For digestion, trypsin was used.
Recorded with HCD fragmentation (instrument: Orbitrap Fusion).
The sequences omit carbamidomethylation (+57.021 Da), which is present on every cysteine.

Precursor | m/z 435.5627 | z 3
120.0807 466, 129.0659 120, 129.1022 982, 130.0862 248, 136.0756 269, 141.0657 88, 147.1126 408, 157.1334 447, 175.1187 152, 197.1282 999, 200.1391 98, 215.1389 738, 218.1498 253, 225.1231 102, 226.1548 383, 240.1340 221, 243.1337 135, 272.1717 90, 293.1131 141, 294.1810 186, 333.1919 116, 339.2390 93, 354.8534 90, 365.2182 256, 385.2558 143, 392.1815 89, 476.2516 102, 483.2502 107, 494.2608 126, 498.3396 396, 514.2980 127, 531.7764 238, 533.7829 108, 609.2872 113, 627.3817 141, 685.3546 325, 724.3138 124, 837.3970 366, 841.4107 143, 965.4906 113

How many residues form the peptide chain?
Length: 11 residues.

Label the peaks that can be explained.
y1 at 147.1126 | y2 at 218.1498 | y3 at 365.2182 | y4 at 494.2608 | y5 at 609.2872 | y6 at 724.3138 | y7 at 837.3970 | y8 at 965.4906 | y8^2 at 483.2502 | y9^2 at 531.7764 | y9^3 at 354.8534 | b2 at 243.1337 | y1-18 at 129.1022 | y1-17 at 130.0862 | y2-18 at 200.1391 | y4-18 at 476.2516 | b2-18 at 225.1231 | a2 at 215.1389 | int. LPK at 339.2390 | imm F at 120.0807

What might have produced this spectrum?
ELPKLDDEFAK
ID confidence: 99%